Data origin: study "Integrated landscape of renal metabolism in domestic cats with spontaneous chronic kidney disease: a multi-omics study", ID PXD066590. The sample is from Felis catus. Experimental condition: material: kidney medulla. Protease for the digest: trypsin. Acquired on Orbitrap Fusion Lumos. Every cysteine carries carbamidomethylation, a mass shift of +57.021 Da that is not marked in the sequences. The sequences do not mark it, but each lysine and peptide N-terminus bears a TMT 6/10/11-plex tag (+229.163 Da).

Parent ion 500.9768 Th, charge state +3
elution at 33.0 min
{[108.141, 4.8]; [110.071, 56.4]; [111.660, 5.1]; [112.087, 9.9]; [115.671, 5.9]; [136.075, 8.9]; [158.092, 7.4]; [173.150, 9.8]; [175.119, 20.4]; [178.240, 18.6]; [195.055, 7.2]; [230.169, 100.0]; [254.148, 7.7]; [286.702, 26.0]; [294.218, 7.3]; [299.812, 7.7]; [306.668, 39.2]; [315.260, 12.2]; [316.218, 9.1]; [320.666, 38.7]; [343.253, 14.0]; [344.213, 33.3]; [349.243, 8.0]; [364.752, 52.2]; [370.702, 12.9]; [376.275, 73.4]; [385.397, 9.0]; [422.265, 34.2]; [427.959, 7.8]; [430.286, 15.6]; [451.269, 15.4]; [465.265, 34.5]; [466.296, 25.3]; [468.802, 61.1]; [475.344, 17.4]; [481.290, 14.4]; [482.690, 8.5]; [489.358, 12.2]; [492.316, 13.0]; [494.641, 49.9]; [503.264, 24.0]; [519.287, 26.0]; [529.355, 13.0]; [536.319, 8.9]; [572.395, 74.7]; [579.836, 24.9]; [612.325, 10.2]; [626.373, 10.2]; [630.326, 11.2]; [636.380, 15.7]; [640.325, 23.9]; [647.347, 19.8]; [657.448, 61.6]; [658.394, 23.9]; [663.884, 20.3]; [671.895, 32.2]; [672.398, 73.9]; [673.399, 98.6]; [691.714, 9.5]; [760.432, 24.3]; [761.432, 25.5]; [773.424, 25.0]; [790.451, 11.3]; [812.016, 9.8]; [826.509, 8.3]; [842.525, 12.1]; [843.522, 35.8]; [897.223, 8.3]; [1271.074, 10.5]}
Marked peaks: 112.087 [R-NH3 immonium]; 230.169 [whole tag]; 286.702 [y3 2+]; 315.260 [a1]; 343.253 [b1]; 364.752 [y4 2+]; 376.275 [y1]; 422.265 [y5 2+]; 430.286 [b2]; 465.265 [b6 2+]; 475.344 [y2]; 529.355 [b3]; 536.319 [y7 2+]; 572.395 [y3]; 579.836 [y8 2+]; 658.394 [b4]; 773.424 [b5]; 843.522 [y5]
Peptide call: LSVEDRPVK
ID confidence: 0.99
Other contenders: n/a
Modifications: only the fixed ones | Elemental formula: C61[13C]8H119N15[15N]2O19 | Calculated monoisotopic mass: 1499.9077 Da | Precursor error: +0.6 ppm | Explained intensity: 36% | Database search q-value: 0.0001 | Order not shown by the fragments: none